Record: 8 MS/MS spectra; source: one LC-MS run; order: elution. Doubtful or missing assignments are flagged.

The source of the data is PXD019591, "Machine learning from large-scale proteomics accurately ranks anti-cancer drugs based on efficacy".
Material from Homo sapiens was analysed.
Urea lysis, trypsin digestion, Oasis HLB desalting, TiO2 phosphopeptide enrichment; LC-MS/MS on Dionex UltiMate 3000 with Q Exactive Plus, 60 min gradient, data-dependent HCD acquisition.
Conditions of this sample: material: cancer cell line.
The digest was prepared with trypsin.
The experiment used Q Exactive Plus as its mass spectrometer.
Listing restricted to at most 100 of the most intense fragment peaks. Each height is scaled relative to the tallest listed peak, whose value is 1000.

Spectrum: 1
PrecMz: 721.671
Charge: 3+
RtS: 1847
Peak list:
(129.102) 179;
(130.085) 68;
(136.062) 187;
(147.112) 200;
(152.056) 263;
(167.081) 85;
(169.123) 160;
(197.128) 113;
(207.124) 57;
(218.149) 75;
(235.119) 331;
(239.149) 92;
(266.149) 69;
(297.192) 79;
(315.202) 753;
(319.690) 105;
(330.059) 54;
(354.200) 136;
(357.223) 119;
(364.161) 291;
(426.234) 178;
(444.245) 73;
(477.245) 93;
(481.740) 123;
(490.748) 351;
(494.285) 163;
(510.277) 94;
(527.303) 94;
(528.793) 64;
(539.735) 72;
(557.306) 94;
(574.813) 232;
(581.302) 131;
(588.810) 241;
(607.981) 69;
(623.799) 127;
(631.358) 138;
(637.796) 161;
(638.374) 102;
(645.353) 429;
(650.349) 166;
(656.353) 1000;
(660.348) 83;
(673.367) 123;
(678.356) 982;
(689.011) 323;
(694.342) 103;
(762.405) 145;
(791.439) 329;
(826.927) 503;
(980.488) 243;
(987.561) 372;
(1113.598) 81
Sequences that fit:
1. VRANS[+79.9663]KSEGS[+79.9663]PVLPHEPAK: fairly high
2. VRANSKS[+79.9663]EGS[+79.9663]PVLPHEPAK: very low
Molecular formula: C86H145N27O34P2
Calculated monoisotopic mass: 2161.9922 Da
Share of listed intensity explained: 55%
Taxon: Homo sapiens
Peak labels (best match): 147.112: y1; 218.149: y2; 315.202: y3; 444.245: y4; 581.302: y5; 678.356: y6; 791.439: y7; 987.561: y9; 494.285: y9^2; 129.102: y1-18; 130.085: y1-17; 297.192: y3-18; 426.234: y4-18; 660.348: y6-18; 528.793: y10-98^2; 1113.598: y11-98; 557.306: y11-98^2; 239.149: b2-17; 510.277: b5-98; 638.374: b6-98; 319.690: b6-98^2; 539.735: b10-98^2; 637.796: b12-98^2; 694.342: b13-98^2; 689.011: parent-98^3; 197.128: internal-PV; 207.124: internal-PH-28; 235.119: internal-PH; 364.161: internal-PHE; 477.245: internal-LPHE; 673.367: internal-PVLPHE

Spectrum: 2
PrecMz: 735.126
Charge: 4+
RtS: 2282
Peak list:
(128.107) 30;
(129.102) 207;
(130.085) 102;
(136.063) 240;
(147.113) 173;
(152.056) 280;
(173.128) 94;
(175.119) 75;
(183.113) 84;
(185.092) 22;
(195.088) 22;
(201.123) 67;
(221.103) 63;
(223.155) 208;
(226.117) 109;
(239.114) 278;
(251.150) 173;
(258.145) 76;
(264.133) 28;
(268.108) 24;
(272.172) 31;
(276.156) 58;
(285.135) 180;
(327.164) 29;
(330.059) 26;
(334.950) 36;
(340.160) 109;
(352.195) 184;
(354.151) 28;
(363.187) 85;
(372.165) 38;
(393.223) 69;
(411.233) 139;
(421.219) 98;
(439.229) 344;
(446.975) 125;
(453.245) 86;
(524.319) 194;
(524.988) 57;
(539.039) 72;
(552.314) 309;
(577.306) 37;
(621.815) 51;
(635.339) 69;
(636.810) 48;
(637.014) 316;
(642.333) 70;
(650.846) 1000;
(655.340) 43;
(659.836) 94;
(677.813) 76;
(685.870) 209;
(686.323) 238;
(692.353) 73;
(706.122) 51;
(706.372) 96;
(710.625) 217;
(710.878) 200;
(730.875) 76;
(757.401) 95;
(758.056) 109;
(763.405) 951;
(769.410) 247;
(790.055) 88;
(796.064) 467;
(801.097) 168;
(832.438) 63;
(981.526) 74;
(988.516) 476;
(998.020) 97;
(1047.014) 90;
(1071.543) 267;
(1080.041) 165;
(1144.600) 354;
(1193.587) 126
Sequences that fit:
1. VTTHIPQTPVRPET[+79.9663]PNRTPSATLSEK: medium
2. VTTHIPQT[+79.9663]PVRPETPNRTPSATLSEK: very low
Taxon: Homo sapiens
Peak labels (best match): 147.113: y1; 276.156: y2; 363.187: y3; 832.438: y8; 650.846: y12^2; 1193.587: y21^2; 796.064: y21^3; 659.836: y23^4; 201.123: b2; 439.229: b4; 552.314: b5; 129.102: y1-18; 130.085: y1-17; 258.145: y2-18; 642.333: y12-17^2; 981.526: y18-98^2; 1144.600: y21-98^2; 183.113: b2-18; 421.219: b4-18; 173.128: a2; 411.233: a4; 524.319: a5; 710.625: parent-98^4; 730.875: parent-17^4; 327.164: internal-PQT; 340.160: internal-TTH; 352.195: internal-THI; 453.245: internal-TTHI; 710.878: parent-98^4 13C

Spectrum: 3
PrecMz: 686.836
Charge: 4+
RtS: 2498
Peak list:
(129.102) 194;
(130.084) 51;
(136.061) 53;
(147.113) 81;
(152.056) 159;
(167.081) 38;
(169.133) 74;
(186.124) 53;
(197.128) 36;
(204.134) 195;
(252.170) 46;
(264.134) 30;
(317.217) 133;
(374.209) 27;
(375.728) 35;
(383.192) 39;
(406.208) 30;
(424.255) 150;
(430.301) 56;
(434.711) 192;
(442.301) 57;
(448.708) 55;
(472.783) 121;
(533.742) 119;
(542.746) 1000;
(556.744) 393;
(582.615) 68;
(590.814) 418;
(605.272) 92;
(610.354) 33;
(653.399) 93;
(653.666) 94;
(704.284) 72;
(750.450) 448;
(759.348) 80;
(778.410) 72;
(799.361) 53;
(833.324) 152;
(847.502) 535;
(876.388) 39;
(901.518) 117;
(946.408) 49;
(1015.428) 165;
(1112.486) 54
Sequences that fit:
1. KPVGEVHSQFSTGHANS[+79.9663]PC[+57.0215]TIIIGK: low
2. KPVGEVHS[+79.9663]QFSTGHANSPC[+57.0215]TIIIGK: very low
3. KPVGEVHSQFS[+79.9663]TGHANSPC[+57.0215]TIIIGK: very low
Taxon: Homo sapiens
Peak labels (best match): 147.113: y1; 204.134: y2; 317.217: y3; 430.301: y4; 901.518: y8; 610.354: b6; 374.209: b7^2; 129.102: y1-18; 130.084: y1-17; 186.124: y2-18

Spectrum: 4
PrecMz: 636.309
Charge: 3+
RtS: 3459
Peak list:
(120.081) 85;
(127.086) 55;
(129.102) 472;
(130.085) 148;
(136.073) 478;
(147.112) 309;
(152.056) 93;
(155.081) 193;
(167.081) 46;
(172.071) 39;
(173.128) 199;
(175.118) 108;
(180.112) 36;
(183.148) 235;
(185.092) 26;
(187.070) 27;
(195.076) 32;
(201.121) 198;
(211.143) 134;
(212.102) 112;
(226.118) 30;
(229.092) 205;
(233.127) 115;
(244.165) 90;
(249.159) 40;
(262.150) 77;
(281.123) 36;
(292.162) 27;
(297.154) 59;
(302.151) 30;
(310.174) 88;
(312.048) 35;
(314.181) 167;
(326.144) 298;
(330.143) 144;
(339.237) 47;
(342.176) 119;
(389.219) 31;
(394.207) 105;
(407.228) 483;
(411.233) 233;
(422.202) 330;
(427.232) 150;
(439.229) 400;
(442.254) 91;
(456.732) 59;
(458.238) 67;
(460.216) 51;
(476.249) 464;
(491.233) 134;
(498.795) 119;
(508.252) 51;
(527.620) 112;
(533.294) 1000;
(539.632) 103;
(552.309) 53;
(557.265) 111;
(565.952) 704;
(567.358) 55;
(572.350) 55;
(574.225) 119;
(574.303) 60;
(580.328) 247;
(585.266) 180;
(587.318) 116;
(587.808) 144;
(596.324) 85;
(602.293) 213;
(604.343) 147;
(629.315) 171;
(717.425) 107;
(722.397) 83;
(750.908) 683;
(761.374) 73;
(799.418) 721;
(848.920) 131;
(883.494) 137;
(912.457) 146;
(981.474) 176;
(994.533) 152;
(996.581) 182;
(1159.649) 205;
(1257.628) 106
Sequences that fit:
1. IPGGNIYIS[+79.9663]PLKS[+79.9663]PYK: high
Molecular formula: C83H133N19O28P2
Calculated monoisotopic mass: 1905.9043 Da
Share of listed intensity explained: 43%
Taxon: Homo sapiens
Peak labels: 147.112: y1; 310.174: y2; 407.228: y3; 574.225: y4; 912.457: y7; 456.732: y7^2; 211.143: b2; 439.229: b5; 552.309: b6; 129.102: y1-18; 130.085: y1-17; 292.162: y2-18; 389.219: y3-18; 476.249: y4-98; 604.343: y5-98; 717.425: y6-98; 981.474: y8-98; 1257.628: y10-98; 629.315: y10-98^2; 422.202: b5-17; 994.533: b10-98; 183.148: a2; 411.233: a5; 212.102: internal-PGG; 229.092: internal-GGN; 326.144: internal-PGGN; 339.237: internal-PLK; 342.176: internal-GGNI; 602.293: internal-PGGNIY; 136.073: imm(Y)

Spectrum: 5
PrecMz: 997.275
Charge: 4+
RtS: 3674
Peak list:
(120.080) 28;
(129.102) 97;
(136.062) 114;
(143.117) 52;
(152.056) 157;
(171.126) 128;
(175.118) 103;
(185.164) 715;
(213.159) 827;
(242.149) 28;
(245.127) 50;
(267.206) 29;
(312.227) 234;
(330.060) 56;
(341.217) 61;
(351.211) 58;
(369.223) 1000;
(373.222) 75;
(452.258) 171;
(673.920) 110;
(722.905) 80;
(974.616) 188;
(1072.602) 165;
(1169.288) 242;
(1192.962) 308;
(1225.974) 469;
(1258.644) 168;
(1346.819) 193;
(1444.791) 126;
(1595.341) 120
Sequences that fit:
1. IVVAGNNEDVSFSRPADLDLIQSTPFKPLALKT[+79.9663]PPR: low
Peak labels: 175.118: y1; 369.223: y3; 1444.791: y12; 722.905: y12^2; 1595.341: y28^2; 1258.644: y34^3; 213.159: b2; 312.227: b3; 351.211: y3-18; 452.258: y4-98; 974.616: y9-98; 1346.819: y12-98; 673.920: y12-98^2; 185.164: a2; 242.149: internal-IQ; 245.127: internal-PF; 373.222: internal-PFK; 120.080: imm(F)

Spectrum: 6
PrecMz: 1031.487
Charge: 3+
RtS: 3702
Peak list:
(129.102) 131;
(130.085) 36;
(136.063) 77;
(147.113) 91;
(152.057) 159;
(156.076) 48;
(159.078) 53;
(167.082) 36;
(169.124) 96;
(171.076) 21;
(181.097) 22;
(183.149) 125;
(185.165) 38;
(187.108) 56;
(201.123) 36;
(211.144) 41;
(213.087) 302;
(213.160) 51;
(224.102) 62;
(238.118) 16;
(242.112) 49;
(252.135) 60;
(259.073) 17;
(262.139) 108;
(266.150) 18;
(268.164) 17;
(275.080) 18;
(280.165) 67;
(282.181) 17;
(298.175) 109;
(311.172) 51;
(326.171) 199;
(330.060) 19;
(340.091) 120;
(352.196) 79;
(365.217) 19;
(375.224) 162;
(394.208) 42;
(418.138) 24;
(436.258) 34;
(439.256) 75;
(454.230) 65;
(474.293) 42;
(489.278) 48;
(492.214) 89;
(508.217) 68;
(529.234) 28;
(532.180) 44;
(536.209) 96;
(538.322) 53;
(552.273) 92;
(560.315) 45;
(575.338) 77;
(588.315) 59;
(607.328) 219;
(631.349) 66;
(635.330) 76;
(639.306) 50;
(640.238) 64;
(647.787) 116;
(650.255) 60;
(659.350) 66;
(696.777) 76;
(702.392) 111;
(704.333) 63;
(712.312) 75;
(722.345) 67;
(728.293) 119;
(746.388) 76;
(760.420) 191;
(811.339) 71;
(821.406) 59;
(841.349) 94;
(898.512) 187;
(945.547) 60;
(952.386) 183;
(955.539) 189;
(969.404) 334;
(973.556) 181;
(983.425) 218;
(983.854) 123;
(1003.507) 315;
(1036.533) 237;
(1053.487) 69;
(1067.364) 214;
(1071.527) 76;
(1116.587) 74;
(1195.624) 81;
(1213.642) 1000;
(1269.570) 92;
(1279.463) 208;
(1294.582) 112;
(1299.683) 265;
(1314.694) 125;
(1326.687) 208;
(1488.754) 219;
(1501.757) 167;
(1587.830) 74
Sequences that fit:
1. SAT[+79.9663]PVNC[+57.0215]EQPDILVSSTPINEGQTVLDK: medium
2. S[+79.9663]ATPVNC[+57.0215]EQPDILVSSTPINEGQTVLDK: very low
Taxon: Homo sapiens
Peak labels (best match): 147.113: y1; 262.139: y2; 375.224: y3; 474.293: y4; 575.338: y5; 760.420: y7; 1003.507: y9; 1116.587: y10; 1213.642: y11; 607.328: y11^2; 1314.694: y12; 1488.754: y14; 1587.830: y15; 159.078: b2; 340.091: b3; 536.209: b5; 650.255: b6; 1279.463: b11; 129.102: y1-18; 130.085: y1-17; 1195.624: y11-18; 242.112: b3-98; 552.273: b6-98; 712.312: b7-98; 841.349: b8-98; 969.404: b9-98; 1294.582: b12-98; 508.217: a5; 311.172: internal-PVN; 326.171: internal-PDI; 418.138: internal-C[+57.0215]EQ; 439.256: internal-PDIL; 454.230: internal-QPDI; 532.180: internal-NC[+57.0215]EQ; 538.322: internal-PDILV; 639.306: internal-PINEGQ

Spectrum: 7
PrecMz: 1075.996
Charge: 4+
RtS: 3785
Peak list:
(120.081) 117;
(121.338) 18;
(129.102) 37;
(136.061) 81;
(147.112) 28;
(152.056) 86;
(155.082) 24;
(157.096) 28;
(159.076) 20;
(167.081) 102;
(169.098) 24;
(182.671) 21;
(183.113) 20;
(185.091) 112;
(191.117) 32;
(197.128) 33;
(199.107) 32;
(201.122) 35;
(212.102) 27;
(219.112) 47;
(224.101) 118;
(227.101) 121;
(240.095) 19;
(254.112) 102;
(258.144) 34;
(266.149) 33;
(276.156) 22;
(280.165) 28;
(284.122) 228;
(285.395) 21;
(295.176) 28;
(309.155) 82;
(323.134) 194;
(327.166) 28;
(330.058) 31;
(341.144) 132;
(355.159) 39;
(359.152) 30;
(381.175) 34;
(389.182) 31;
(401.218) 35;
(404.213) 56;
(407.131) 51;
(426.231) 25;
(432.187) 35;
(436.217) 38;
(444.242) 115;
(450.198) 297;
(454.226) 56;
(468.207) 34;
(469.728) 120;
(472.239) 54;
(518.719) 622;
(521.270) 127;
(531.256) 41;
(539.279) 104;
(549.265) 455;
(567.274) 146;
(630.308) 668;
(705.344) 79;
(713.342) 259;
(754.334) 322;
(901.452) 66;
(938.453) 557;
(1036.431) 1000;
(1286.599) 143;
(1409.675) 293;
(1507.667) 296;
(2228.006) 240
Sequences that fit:
1. FATSLPHFPGC[+57.0215]AGPTEDELSLPEGPSVPSSSLPQT[+79.9663]PEQEK: fairly high
Molecular formula: C185H283N46O68PS
Calculated monoisotopic mass: 4299.9559 Da
Share of listed intensity explained: 73%
Taxon: Homo sapiens
Peak labels: 147.112: y1; 276.156: y2; 404.213: y3; 630.308: y5; 1036.431: y8; 518.719: y8^2; 1507.667: y13; 754.334: y13^2; 219.112: b2; 901.452: b8; 1286.599: b12; 2228.006: b21; 129.102: y1-18; 258.144: y2-18; 713.342: y6-98; 938.453: y8-98; 469.728: y8-98^2; 1409.675: y13-98; 705.344: y13-98^2; 389.182: b4-18; 191.117: a2; 155.082: internal-PG; 157.096: internal-PS-28; 167.081: internal-PS-18; 183.113: internal-SL-18; 185.091: internal-PS; 197.128: internal-VP; 199.107: internal-PT; 201.122: internal-SL; 227.101: internal-PE; 284.122: internal-PEG; 327.166: internal-AGPT; 355.159: internal-PEQ; 359.152: internal-PSSS; 381.175: internal-PEGP; 407.131: internal-PQT[+79.9663]; 426.231: internal-SLPQ; 468.207: internal-PEGPS; 472.239: internal-PSSSL; 567.274: internal-PEGPSV; 120.081: imm(F)

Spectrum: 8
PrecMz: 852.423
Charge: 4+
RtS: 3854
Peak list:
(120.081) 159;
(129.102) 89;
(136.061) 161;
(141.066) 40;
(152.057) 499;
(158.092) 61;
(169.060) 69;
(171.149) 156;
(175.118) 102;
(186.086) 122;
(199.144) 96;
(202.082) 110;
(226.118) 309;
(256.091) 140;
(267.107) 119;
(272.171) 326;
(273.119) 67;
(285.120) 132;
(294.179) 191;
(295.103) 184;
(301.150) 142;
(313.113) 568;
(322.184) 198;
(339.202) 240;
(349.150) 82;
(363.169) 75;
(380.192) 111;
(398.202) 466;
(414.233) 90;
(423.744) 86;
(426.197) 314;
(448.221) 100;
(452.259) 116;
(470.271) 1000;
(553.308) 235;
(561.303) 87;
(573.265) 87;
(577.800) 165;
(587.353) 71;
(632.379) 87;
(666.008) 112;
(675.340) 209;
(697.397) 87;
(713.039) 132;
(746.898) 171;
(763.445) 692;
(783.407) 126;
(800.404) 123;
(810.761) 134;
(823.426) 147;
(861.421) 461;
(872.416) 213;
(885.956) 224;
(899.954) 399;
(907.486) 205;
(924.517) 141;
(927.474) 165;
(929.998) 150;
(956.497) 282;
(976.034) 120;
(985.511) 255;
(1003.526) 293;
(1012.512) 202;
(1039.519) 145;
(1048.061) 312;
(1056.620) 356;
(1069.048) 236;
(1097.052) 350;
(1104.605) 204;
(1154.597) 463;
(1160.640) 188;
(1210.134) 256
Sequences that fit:
1. QGSGLFSNVLISGHGPGAHPQLPLT[+79.9663]PLT[+79.9663]PTPR: fairly high
Molecular formula: C146H234N42O48P2
Calculated monoisotopic mass: 3405.6636 Da
Share of listed intensity explained: 61%
Taxon: Homo sapiens
Peak labels: 175.118: y1; 272.171: y2; 470.271: y4; 861.421: y7; 186.086: b2; 273.119: b3; 1003.526: b10; 452.259: y4-18; 553.308: y5-98; 763.445: y7-98; 1154.597: y10-98; 577.800: y10-98^2; 746.898: y13-98^2; 956.497: y18-98^2; 1097.052: y21-98^2; 1210.134: y23-98^2; 169.060: b2-17; 256.091: b3-17; 313.113: b4-17; 426.197: b5-17; 573.265: b6-17; 872.416: b9-18; 985.511: b10-18; 899.954: b19-18^2; 1012.512: b21-18^2; 1069.048: b22-18^2; 158.092: a2; 202.082: internal-SN; 226.118: internal-PQ; 267.107: internal-LT[+79.9663]-28; 295.103: internal-LT[+79.9663]; 301.150: internal-SNV; 339.202: internal-PQL; 349.150: internal-FSN; 414.233: internal-SNVL; 448.221: internal-FSNV; 120.081: imm(F)